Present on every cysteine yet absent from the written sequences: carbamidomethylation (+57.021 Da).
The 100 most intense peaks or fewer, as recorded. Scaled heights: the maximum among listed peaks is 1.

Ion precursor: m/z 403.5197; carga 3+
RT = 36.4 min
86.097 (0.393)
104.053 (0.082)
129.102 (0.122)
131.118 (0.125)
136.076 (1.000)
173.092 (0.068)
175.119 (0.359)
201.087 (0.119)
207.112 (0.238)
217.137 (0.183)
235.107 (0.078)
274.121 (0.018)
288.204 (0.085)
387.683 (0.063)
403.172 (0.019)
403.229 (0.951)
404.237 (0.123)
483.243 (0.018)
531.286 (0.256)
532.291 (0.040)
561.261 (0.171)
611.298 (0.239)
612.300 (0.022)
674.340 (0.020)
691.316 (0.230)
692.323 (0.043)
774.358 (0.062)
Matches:
1. YAEAYGANGHR [99%]
Calculated monoisotopic mass: 1207.5370 Da; Precursor mass error: +0.2 ppm; Bond coverage: 5 of 10; Residues whose order the peaks leave open: Y1-A2, E3-A4, G6-A7, N8-H10
Annotated peaks: {"136.08": "imm. Y", "173.09": "int(AE-CO)", "175.12": "y1+", "201.09": "int(AE)", "207.11": "a2+", "235.11": "b2+", "387.68": "y7++", "483.24": "y4+", "611.30": "y6+", "612.30": "y6+ isotope", "774.36": "y7+"}

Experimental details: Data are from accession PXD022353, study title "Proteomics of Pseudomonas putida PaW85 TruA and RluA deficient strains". The analysed material came from Pseudomonas putida KT2440. Sample details: strain: PaW85 (KT2440 isogenic); material: whole cells; genotype: rluA deletion; medium: M9 glucose + casamino acids; time: mid-log phase. Digestion was done with trypsin. For these measurements the instrument was LTQ Orbitrap XL.